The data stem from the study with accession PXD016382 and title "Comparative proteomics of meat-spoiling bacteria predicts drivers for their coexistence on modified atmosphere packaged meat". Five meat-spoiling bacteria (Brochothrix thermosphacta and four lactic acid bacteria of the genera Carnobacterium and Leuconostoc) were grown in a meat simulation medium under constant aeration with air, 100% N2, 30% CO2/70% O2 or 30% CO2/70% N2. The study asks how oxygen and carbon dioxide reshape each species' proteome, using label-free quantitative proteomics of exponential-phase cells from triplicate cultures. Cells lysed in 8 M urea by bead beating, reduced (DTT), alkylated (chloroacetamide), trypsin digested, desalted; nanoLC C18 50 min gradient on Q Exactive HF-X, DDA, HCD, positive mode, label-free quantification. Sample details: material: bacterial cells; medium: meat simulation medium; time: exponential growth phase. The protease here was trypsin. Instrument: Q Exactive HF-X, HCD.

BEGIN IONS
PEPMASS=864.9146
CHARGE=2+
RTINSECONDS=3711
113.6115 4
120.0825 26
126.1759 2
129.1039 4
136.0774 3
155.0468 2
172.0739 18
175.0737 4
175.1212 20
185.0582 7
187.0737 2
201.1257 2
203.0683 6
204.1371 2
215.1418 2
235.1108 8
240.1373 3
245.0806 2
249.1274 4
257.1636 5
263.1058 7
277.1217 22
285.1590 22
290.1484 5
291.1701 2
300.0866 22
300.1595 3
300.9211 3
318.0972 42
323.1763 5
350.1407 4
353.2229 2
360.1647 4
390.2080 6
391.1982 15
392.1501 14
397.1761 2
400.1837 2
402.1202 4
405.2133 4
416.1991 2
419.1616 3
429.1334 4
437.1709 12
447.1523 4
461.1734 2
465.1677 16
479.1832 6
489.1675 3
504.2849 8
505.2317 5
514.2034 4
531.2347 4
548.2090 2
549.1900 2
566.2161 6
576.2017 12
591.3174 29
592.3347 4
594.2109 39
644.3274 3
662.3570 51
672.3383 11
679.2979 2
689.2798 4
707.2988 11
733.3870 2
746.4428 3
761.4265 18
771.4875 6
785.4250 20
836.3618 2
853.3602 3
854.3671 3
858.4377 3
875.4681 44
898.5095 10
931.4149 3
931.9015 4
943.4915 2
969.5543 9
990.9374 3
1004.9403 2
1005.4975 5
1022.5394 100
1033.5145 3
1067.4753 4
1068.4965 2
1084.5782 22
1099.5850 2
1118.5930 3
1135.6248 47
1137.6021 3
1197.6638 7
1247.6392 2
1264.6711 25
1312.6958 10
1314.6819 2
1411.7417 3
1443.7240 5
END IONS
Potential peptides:
  DSDFEIFNVASLTDR (90%)
Elemental formula: C75H113N19O28; Precursor error: +8.3 ppm; Explained intensity: 74%; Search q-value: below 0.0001; Precursor neutral mass: 1727.815 Da; Order taken from the database: D1-S2
Ion assignments: [(120.0825, "F immonium"), (175.0737, "a2"), (175.1212, "y1"), (185.0582, "b2-H2O"), (201.1257, "int(SL)"), (203.0683, "b2"), (215.1418, "int(LT)"), (235.1108, "int(DF-CO)"), (249.1274, "int(FE-CO)"), (263.1058, "int(DF)"), (277.1217, "int(FE)"), (285.1590, "int(NVA)"), (290.1484, "y2"), (300.0866, "b3-H2O"), (318.0972, "b3"), (350.1407, "int(SDF)"), (390.2080, "int(FEI)"), (391.1982, "y3"), (392.1501, "int(DFE)"), (437.1709, "a4"), (447.1523, "b4-H2O"), (465.1677, "b4"), (479.1832, "int(SDFE)"), (504.2849, "y4"), (505.2317, "int(DFEI)"), (566.2161, "a5"), (576.2017, "b5-H2O"), (591.3174, "y5"), (594.2109, "b5"), (662.3570, "y6"), (679.2979, "a6"), (689.2798, "b6-H2O"), (707.2988, "b6"), (761.4265, "y7"), (836.3618, "b7-H2O"), (854.3671, "b7"), (858.4377, "y8-NH3"), (875.4681, "y8"), (1022.5394, "y9"), (1067.4753, "b9"), (1118.5930, "y10-NH3"), (1135.6248, "y10"), (1247.6392, "y11-NH3"), (1264.6711, "y11"), (1411.7417, "y12")]